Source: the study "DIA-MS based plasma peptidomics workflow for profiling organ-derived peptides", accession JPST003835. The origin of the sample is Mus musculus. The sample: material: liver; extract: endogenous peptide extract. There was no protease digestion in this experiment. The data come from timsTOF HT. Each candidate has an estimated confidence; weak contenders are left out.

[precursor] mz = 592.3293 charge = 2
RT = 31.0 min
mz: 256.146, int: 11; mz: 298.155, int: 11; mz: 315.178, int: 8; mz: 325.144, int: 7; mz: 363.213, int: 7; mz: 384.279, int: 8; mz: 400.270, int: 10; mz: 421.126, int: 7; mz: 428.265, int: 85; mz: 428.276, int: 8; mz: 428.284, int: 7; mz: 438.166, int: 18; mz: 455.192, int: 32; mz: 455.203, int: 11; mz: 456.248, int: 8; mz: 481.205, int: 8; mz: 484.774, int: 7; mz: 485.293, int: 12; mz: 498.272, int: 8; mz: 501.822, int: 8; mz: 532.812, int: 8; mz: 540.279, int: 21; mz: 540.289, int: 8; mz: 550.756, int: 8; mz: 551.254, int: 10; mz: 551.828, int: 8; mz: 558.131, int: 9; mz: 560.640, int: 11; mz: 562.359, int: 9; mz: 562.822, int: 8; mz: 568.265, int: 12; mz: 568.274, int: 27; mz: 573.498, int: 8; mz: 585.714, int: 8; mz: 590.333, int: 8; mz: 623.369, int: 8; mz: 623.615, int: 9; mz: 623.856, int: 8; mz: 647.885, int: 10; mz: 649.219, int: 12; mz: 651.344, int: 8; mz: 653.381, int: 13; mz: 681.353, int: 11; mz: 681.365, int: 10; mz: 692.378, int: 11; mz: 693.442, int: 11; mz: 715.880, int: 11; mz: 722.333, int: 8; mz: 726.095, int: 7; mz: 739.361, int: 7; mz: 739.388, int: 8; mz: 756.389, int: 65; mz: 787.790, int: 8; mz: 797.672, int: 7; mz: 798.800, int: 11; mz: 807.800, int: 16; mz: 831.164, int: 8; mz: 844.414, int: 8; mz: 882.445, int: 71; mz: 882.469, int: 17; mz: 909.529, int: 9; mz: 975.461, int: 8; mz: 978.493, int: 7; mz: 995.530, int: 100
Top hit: KWLPQNDLLG
Match confidence: toss-up, 50%
Next best: KWIPQNDLLG - toss-up, 50%
Mass alone cannot separate the I and L versions.
Precursor neutral mass: 1182.644 Da
Ion assignments (first sequence): [(298.155, "b_2-17"), (315.178, "b_2"), (400.270, "a_3"), (428.265, "b_3"), (455.192, "int(PQND)"), (456.248, "int(NDLL)"), (498.272, "b_8^2"), (568.274, "int(PQNDL)"), (653.381, "b_5"), (681.353, "int(PQNDLL)"), (739.361, "y_7-17"), (756.389, "y_7"), (882.445, "b_7"), (995.530, "b_8")]